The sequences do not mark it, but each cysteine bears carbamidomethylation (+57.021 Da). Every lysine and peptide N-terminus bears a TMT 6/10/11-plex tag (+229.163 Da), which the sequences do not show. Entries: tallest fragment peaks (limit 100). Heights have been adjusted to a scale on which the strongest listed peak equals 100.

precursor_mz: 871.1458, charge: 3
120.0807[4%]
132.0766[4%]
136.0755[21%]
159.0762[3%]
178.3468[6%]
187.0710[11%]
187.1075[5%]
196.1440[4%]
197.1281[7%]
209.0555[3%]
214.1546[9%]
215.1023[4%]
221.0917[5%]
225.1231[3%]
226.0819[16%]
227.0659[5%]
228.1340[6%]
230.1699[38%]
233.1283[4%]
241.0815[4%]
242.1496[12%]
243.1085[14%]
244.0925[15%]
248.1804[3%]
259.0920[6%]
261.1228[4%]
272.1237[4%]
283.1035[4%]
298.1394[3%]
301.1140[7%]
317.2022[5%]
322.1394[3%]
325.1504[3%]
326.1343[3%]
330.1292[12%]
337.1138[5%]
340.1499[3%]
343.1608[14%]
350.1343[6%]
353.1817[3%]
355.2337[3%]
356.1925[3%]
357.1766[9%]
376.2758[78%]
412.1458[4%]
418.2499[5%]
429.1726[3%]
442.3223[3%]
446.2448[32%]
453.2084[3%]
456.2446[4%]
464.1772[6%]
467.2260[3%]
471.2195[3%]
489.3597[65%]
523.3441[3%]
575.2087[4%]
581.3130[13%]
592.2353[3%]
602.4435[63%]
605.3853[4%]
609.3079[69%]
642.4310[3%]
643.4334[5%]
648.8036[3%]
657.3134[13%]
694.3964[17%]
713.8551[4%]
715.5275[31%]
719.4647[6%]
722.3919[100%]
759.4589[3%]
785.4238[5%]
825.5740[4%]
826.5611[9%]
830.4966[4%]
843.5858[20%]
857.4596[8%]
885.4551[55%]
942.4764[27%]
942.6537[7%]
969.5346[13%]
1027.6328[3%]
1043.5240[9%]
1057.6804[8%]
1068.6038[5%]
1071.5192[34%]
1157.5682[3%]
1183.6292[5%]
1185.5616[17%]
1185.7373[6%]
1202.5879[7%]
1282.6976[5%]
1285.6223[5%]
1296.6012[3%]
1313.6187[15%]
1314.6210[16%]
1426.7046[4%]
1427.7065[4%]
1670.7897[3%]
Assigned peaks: y1 +K (376.2758) | y2 +L (489.3597) | y3 +L (602.4435) | y4 +I (715.5275) | y5 +Q (843.5858) | y6 +V (942.6537) | y7 +D (1057.6804) | y8 +Q (1185.7373) | b1 +S (317.2022) | b2 +E (446.2448) | b3 +Y (609.3079) | b4 +I (722.3919) | b5 +Y (885.4551) | b6 +G (942.4764) | b7 +E (1071.5192) | b8 +N (1185.5616) | b9 +Q (1313.6187) | b10 +L (1426.7046) | y5-NH3 (826.5611) | b9-NH3 (1296.6012) | a2 (418.2499) | a3 (581.3130) | a4 (694.3964) | a5 (857.4596) | a7 (1043.5240) | a8 (1157.5682) | a9 (1285.6223) | internal GE-CO (159.0762) | internal GE (187.0710) | internal DV-CO (187.1075) | internal QL-CO (214.1546) | internal DV (215.1023) | internal YG (221.0917) | internal EN-H2O (226.0819) | internal VQ (228.1340) | internal QL (242.1496) | internal NQ (243.1085) | internal EN (244.0925) | internal GEN-H2O (283.1035) | internal GEN (301.1140) | internal QDV (343.1608) | internal YGE (350.1343) | internal QIL (355.2337) | internal NQL (356.1925) | internal LQD (357.1766) | internal GENQ (429.1726) | internal LQDV (456.2446) | internal YGEN (464.1772) | internal QDVQ (471.2195) | Imm-Y (136.0755) | intact tag (230.1699) | b9 isotope (1314.6210) | b10 isotope (1427.7065)
Peptide call: SEYIYGENQLQDVQILLK
Estimated probability: 0.99
Elemental formula: C113[13C]8H193N25[15N]2O36
Precursor mass error: -5.9 ppm
Bonds covered: 17 of 17
Species: Homo sapiens
Measured neutral mass: 2610.416 Da

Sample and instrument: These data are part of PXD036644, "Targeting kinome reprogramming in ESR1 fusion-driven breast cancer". The study covers Homo sapiens and Mus musculus. Digestion protease: trypsin. The measurements used LTQ Orbitrap as the mass spectrometer and HCD for fragmentation.